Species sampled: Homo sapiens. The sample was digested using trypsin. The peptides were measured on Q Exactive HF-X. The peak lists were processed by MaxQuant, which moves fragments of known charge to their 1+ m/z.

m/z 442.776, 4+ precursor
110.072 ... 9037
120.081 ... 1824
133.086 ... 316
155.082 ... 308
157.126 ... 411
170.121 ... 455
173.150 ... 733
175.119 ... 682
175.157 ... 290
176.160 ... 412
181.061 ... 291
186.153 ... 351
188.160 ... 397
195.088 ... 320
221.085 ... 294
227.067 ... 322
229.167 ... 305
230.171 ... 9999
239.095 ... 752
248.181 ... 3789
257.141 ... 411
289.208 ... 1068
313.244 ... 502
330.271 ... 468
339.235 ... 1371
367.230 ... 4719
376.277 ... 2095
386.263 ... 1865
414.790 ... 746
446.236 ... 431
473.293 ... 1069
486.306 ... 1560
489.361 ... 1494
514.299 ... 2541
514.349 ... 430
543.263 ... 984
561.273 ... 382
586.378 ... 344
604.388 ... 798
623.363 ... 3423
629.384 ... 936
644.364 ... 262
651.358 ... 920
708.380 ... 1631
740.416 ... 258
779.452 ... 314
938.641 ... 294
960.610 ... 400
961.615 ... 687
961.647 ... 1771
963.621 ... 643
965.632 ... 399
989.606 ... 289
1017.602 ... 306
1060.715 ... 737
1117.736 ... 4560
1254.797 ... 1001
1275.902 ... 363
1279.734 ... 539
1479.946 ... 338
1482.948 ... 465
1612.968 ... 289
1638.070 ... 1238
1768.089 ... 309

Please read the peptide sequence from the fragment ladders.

For precursor m/z 442.776 and charge 4+: neutral mass 1767.075 Da.

y-ion series, C-terminus onward, starting at 19.018 (water plus a proton):
y1 376.277: +357.259 = K(+229.16)
y2 489.361: +113.084 = L/I
y3 604.388: +115.027 = D
y4 961.647: +357.259 = K(+229.16)
y5 1060.715: +99.068 = V
y6 1117.736: +57.021 = G
y7 1254.797: +137.061 = H
Gap between the last y ion and the whole peptide (MH+): 513.29 = a gap that fits F + H, after taking off the terminal +229.16 (order open)

For the b series, read from the N-terminus and start from a proton (1.007):
b1 367.230: +366.223 = H with the terminal +229.16
b2 514.299: +147.069 = F
b3 651.358: +137.059 = H
b4 708.380: +57.022 = G
b 1279.734: +571.354 = unidentified residues
From the final b ion to the full peptide (MH+, water subtracted): 470.34 = a gap that fits K(+229.16) + L/I (order open)

Matched peptide: (+229.16)-HFHGVK(+229.16)DIK(+229.16). Calculated mass: 1767.076 Da. Note that the steps do not separate L from I.

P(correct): 0.99
Ions assigned:
376.277,y1
489.361,y2
604.388,y3
961.647,y4
1060.715,y5
1117.736,y6
1254.797,y7
367.230,b1
514.299,b2
651.358,b3
708.380,b4
1279.734,b7
586.378,y3-H2O
339.235,a1
486.306,a2
623.363,a3
1768.089,parent
195.088,internal HG
473.293,internal K(+229.16)D
629.384,internal GVK(+229.16)D
110.072,immonium H
120.081,immonium F
230.171,whole tag